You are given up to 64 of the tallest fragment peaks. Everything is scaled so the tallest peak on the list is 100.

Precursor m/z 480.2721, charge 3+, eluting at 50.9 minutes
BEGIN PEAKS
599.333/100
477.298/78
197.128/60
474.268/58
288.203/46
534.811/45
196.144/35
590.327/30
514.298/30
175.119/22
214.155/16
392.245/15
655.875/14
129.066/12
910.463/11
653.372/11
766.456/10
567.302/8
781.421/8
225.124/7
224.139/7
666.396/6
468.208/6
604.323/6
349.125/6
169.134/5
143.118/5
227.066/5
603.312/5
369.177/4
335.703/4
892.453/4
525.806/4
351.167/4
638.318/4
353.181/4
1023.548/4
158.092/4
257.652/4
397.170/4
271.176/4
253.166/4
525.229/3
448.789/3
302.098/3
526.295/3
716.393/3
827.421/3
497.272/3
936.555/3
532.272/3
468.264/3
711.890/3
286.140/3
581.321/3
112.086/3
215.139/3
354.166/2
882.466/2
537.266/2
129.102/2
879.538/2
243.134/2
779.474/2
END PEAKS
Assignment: QIEDGLLRPELR (almost certain, 99%)
Modified residues: none
Molecular formula: C62H107N19O20
Calculated mass: 1437.7940 Da
Mass error: +0.3 ppm
Share of listed intensity explained: 73%
Cleavages seen: 10 of 11
Species: Homo sapiens
Neutral mass: 1437.794 Da
Labelled peaks: Imm-R-NH3 (112.086), y1-NH3 (158.092), y1 (175.119), a2 (214.155), internal IE-CO (215.139), b2-H2O (224.139), b2-NH3 (225.124), internal IE (243.134), y4^2 (257.652), y2-NH3 (271.176), internal DGL (286.140), y2 (288.203), internal EDG (302.098), y5^2 (335.703), b3-H2O (353.181), b3-NH3 (354.166), y6^2 (392.245), y7^2 (448.789), b4-H2O (468.208), parent-H2O^3 (474.268), y8^2 (477.298), y4-NH3 (497.272), y4 (514.298), b5-H2O (525.229), y9-H2O^2 (525.806), y9-NH3^2 (526.295), y9^2 (534.811), b10-H2O^2 (567.302), y10-H2O^2 (590.327), y10^2 (599.333), b6-H2O (638.318), y5-NH3 (653.372), y11^2 (655.875), y6-NH3 (766.456), y7-NH3 (879.538), y8-NH3 (936.555)

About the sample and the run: Biological source: Homo sapiens. Sample conditions: clinical group: histologically normal; time: adult; material: retina; extract: basic reversed-phase peptide fractionation; method: basic reversed-phase fractionation, LTQ Orbitrap Elite; fraction: 06. Proteins were cut into peptides with trypsin. Which fragmentation method? HCD.